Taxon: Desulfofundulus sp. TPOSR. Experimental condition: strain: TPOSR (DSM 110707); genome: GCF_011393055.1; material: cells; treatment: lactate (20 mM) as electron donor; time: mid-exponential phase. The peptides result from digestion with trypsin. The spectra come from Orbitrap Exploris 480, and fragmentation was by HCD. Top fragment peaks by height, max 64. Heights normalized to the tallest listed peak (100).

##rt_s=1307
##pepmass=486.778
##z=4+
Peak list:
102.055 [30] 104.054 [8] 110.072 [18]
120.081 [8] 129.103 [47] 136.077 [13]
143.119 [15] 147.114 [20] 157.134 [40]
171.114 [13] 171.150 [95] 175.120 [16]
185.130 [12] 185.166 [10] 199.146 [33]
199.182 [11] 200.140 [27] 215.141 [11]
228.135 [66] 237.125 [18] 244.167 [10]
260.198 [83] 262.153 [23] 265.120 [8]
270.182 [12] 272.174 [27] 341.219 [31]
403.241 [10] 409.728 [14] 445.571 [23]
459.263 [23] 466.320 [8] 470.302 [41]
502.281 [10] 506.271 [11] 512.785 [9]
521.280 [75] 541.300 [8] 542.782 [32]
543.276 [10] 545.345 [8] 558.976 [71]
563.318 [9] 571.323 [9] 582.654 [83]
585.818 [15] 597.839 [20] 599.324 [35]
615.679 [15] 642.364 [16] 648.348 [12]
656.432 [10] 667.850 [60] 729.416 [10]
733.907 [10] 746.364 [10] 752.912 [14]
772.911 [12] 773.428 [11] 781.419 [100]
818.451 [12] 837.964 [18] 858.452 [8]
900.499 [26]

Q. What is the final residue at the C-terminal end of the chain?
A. R, that is, arginine.

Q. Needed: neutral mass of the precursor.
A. 1943.083 Da, obtained as 4 × (m/z − 1.00728).

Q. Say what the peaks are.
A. 175.120 is y1, 262.153 is y2, 542.782 is y9++, 599.324 is y10++, 667.850 is y11++, 445.571 is y11+++, 752.912 is y13++, 781.419 is y14++, 521.280 is y14+++, 837.964 is y15++, 558.976 is y15+++, 582.654 is y16+++, 615.679 is y17+++, 199.146 is b2, 270.182 is b3, 772.911 is y14-NH3++, 171.150 is a2, 143.119 is internal VA-CO, 157.134 is internal AL-CO, 171.114 is internal VA, 185.130 is internal AL, 228.135 is internal LGG, 341.219 is internal VALG, 102.055 is Imm-E, 110.072 is Imm-H

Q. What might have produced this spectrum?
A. VVALGGLHIIGTERHESR - confident

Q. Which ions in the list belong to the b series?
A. b2 and b3.

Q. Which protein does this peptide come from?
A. Protein translocase subunit SecA (secA, A0A6N7ITZ6, Desulfofundulus thermobenzoicus), residues 543 to 560; number of other genes with the same peptide: 1.

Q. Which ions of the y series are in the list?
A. y1, y2, y9, y10, y11, y13, y14, y15, y16 and y17.

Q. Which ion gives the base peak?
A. mz=781.419; ion=y14++; description=the last 14 residues (GGLHIIGTERHESR), charge 2+